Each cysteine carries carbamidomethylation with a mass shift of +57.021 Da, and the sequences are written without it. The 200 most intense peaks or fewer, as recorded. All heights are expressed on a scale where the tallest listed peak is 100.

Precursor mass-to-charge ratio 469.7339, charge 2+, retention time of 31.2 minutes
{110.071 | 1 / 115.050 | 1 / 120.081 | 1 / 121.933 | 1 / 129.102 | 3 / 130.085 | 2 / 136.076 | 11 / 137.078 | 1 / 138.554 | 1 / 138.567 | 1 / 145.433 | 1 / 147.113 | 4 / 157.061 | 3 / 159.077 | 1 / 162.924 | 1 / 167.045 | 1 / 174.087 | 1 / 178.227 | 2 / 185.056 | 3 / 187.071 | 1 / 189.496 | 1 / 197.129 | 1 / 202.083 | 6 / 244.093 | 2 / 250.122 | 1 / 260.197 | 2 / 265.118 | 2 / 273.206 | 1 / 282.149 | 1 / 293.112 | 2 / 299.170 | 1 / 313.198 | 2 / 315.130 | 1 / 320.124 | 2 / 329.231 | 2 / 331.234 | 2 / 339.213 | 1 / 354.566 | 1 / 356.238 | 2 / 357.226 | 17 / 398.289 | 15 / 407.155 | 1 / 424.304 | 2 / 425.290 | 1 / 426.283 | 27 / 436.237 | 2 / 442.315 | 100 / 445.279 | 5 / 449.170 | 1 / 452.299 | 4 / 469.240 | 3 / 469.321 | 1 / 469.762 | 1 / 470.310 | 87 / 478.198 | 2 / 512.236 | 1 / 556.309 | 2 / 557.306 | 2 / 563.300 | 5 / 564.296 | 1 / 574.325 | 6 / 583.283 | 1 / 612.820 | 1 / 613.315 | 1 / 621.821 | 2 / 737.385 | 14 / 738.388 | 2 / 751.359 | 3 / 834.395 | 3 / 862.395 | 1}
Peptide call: SNYENALK
Match confidence: 0.99
Lower-ranked matches: none found
PTMs: none
Molecular formula: C40H63N11O15
Theoretical neutral mass: 937.4505 Da
Error: +2.9 ppm
Explained intensity: 18%
Bond coverage: 6 of 7
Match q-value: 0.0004
Protein: Tetraspanin-6 (Tspan6, O70401)
Organism: Mus musculus
Observed mass: 937.453 Da
Order not fixed by the main ion series: S1-N2
Marked peaks: 129.102 = y(1)-H2O, 130.085 = y(1)-NH3, 136.076 = imm(Y), 137.078 = imm(Y) isotope, 147.113 = y(1), 174.087 = a(2), 185.056 = b(2)-NH3, 202.083 = b(2), 260.197 = y(2), 299.170 = internal-NAL, 315.130 = internal-ENA, 331.234 = y(3), 407.155 = internal-NYE, 445.279 = y(4), 478.198 = internal-YENA, 556.309 = y(5)-H2O, 574.325 = y(5), 737.385 = y(6), 738.388 = y(6) isotope, 834.395 = y(7)-NH3

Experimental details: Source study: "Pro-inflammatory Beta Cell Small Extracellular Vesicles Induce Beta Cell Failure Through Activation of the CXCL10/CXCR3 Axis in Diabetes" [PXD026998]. The biological material was derived from Mus musculus. The sample: strain: MIN6; material: small extracellular vesicles from beta cells. Peptides were produced with trypsin as the protease. Acquisition: HCD on Orbitrap Fusion Lumos.